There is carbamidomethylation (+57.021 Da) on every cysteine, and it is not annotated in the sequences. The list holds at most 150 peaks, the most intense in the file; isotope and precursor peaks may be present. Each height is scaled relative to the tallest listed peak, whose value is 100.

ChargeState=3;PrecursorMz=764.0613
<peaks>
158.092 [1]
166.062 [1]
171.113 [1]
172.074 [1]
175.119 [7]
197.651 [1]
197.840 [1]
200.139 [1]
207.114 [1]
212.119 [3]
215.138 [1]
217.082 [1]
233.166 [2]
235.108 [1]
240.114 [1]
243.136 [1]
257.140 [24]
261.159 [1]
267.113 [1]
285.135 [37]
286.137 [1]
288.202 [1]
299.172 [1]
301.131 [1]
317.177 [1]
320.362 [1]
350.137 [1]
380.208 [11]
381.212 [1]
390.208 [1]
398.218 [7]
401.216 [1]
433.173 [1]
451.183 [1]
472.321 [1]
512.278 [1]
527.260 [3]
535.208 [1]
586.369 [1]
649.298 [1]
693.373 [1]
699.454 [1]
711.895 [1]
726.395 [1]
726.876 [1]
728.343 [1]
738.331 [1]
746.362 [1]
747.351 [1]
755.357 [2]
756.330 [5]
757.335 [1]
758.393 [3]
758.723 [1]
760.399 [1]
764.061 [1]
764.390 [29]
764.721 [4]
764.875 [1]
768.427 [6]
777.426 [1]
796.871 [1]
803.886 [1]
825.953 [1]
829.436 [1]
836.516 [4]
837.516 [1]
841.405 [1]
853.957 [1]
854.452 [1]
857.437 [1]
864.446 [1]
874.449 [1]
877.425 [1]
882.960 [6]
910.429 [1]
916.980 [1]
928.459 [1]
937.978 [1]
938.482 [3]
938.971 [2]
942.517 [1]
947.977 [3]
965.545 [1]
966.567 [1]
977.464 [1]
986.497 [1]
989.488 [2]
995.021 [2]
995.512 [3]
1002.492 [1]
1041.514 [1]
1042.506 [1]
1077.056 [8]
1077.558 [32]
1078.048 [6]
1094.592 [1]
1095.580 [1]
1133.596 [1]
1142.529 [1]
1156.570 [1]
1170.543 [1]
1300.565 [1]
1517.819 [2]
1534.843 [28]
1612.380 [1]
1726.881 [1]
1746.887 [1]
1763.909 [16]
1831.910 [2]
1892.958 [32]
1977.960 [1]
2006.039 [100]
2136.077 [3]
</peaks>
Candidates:
#1 HFIEGGDLGNREEHINALIR (near certain, 99%)
Modified residues: none
Molecular formula: C99H156N32O31
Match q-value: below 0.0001
Protein match: 60S ribosomal protein L7 (SMACR_02108, A0A8S8ZG88)
Location: 226-245
Neutral mass: 2289.162 Da
Order not fixed by the main ion series: G6-D7, L8-R11, A17-L18
Labelled peaks:
mz,ion
2006.039,y18
285.135,b2
1077.558,y9-NH3
1892.958,y17
1534.843,y13
257.140,a2
1763.909,y16
380.208,b3-H2O
1077.056,y19^2
175.119,y1
398.218,b3
756.330,b7
836.516,y7
2136.077,y19-NH3
527.260,b4
233.166,internal FI-CO
1517.819,y13-NH3
764.061,parent^3
1094.592,y9
586.369,y5
1746.887,y16-NH3
699.454,y6
381.212,b3-H2O 13C
965.545,y8
937.978,y17-H2O^2
261.159,internal FI
757.335,b7 13C
288.202,y2
853.957,y15^2
299.172,internal INA
158.092,y1-NH3
472.321,y4
837.516,y7 13C
215.138,internal IE-CO
243.136,internal IE
171.113,internal LG
286.137,internal GDL

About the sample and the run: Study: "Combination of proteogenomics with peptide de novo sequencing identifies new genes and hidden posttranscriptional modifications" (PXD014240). Taxon: Sordaria macrospora. The protein sample was treated with trypsin for digestion.